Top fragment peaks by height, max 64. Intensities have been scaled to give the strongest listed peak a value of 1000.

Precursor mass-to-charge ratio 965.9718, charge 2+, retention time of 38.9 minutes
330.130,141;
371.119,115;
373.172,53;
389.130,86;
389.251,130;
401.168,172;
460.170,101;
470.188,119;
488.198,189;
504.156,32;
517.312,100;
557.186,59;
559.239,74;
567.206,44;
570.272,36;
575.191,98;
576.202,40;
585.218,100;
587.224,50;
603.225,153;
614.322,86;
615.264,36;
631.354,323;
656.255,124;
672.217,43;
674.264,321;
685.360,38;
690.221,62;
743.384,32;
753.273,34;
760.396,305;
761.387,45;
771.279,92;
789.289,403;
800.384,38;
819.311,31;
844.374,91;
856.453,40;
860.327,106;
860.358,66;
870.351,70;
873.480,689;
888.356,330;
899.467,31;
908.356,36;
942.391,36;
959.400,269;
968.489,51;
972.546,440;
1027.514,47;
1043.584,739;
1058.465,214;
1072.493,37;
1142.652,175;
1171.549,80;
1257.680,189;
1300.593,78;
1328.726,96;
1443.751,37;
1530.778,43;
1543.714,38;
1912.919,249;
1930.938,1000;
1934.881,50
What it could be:
#1 VDDASDADVAVLENQLTR, 0.99
Chemical formula: C79H131N23O33
Calculated mass: 1929.9280 Da
Intensity explained: 80%
Protein: Gluconate kinase (CCNA_00968, A0A0H3C6T3)
Stretches of unproven order: V1-D3, L16-R18
Fragment annotation:
330.130 b3
373.172 a4
389.130 DDAS internal
389.251 y3
401.168 b4
470.188 b5-H2O
488.198 b5
517.312 y4
585.218 b6-H2O
603.225 b6
614.322 y5-NH3
631.354 y5
656.255 b7-H2O
674.264 b7
760.396 y6
771.279 b8-H2O
789.289 b8
856.453 y7-NH3
870.351 b9-H2O
873.480 y7
888.356 b9
959.400 b10
972.546 y8
1043.584 y9
1058.465 b11
1142.652 y10
1171.549 b12
1257.680 y11
1300.593 b13
1328.726 y12
1443.751 y13
1530.778 y14
1930.938 parent

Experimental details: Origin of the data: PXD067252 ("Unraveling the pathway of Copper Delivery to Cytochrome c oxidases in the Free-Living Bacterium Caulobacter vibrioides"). The origin of the sample is Caulobacter vibrioides NA1000. Experimental condition: strain: NA1000; material: whole cells. The sample was digested using trypsin. Instrument: timsTOF Pro.